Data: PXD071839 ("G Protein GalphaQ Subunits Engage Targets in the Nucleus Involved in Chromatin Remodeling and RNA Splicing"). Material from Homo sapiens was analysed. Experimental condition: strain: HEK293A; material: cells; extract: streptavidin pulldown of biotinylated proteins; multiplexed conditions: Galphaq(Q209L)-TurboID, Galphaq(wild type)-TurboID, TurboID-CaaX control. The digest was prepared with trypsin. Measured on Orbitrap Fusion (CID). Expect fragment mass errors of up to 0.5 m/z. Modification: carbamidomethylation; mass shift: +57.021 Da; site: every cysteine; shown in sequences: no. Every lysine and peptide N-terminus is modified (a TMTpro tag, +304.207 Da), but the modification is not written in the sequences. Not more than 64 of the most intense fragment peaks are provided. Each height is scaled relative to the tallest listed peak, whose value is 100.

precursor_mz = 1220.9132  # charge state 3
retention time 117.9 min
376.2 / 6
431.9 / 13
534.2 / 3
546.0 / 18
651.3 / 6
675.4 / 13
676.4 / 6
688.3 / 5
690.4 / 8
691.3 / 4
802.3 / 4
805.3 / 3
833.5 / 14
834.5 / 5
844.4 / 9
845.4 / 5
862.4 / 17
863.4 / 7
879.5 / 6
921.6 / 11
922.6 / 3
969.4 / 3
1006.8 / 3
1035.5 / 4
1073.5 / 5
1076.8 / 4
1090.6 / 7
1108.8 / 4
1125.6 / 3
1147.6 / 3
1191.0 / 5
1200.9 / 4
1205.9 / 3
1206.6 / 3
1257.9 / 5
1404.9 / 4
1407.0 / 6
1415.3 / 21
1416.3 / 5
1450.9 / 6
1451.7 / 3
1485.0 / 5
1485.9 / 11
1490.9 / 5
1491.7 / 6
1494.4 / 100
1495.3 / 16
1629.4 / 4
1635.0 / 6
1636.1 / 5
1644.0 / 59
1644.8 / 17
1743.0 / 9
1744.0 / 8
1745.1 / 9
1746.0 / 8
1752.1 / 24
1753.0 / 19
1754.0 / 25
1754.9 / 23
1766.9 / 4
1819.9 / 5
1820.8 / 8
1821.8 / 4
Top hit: APSDSAPGCSPCTGGLPANIQLDIDGDRETER, very strong
Modified residues: only the fixed ones | Formula: C143[13C]7H243N43[15N]2O57S2 | Monoisotopic mass: 3659.7116 Da | Error: +1.7 ppm | Matched intensity: 27% | Taxon: Homo sapiens
What each peak is: [(376.2, "b1"), (431.9, "y7^2+"), (534.2, "y4"), (546.0, "y9^2+"), (675.4, "b4"), (676.4, "b4 M+1"), (690.4, "y5"), (691.3, "y5 M+1"), (805.3, "y6"), (833.5, "b6"), (834.5, "b6 M+1"), (844.4, "y7-18"), (862.4, "y7"), (863.4, "y7 M+1"), (921.6, "y16^2+"), (1006.8, "y18^2+"), (1073.5, "y9-17"), (1090.6, "y9"), (1147.6, "b9"), (1206.6, "a10"), (1257.9, "y23^2+"), (1491.7, "b12"), (1819.9, "b16")]